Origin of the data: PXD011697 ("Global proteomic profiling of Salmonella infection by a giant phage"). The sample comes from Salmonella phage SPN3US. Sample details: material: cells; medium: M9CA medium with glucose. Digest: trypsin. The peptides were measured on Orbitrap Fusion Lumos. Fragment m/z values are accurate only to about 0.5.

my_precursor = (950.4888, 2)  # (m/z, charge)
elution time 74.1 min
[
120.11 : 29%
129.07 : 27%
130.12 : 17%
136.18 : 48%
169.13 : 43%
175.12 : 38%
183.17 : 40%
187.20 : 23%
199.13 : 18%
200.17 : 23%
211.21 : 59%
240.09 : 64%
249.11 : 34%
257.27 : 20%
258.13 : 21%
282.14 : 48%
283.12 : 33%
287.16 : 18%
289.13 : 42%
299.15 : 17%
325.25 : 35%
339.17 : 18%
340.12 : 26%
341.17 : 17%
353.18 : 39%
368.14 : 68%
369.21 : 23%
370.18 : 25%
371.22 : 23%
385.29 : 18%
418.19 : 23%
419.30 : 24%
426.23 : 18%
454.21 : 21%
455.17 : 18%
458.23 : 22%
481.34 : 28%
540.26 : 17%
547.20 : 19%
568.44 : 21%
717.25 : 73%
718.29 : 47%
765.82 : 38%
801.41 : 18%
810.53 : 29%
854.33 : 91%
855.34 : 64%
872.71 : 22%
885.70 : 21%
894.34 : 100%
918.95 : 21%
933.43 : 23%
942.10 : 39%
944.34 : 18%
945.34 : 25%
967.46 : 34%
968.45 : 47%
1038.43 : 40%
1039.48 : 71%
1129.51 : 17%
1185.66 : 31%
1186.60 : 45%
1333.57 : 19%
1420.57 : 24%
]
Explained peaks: 175.12 y1 +R; 289.13 y3 +GG; 418.19 y4 +E; 547.20 y5 +E; 717.25 y7 +GL; 854.33 y8 +H; 967.46 y9 +L; 1038.43 y10 +A; 1185.66 y11 +F; 211.21 b2 +LP; 282.14 b3 +A; 353.18 b4 +A; 481.34 b5 +Q; 568.44 b6 +S; 933.43 b9 +FFA; 183.17 a2; 540.26 a6; 120.11 Imm-F; 855.34 y8 isotope
Assignment: LPAAQSFFALHGLEEGGR
Posterior probability: 99%
Modifications: none
Monoisotopic mass: 1898.9639 Da
Error: -0.4 ppm
Bond coverage: 14 of 17
Measured neutral mass: 1898.963 Da
Residues whose order the peaks leave open: L1-P2, G12-L13